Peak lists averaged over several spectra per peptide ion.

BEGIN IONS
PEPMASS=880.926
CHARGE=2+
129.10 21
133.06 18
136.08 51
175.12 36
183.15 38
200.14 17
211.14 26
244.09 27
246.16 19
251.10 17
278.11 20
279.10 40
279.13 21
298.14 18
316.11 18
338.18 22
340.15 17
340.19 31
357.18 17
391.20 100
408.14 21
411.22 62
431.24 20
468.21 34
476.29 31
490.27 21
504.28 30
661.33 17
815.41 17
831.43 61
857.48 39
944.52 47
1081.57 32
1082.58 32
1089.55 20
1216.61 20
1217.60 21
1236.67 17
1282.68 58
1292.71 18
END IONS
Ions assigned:
* 1282.68 = y12
* 136.08 = imm(Y)
* 279.10 = b2
* 857.48 = y8
* 175.12 = y1
* 408.14 = b3
* 246.16 = y2
* 316.11 = internal DEA
* 298.14 = internal EAP
* 251.10 = a2
Top candidate: YDEAPS[Formyl]NVAQAVIEAR
Match probability: 90%
PTMs: formylation on S6
Chemical formula: C75H117N21O28
Calculated mass: 1759.8377 Da
Explained intensity: 27%

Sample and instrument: Organism of origin: Escherichia coli. Fragmentation by HCD.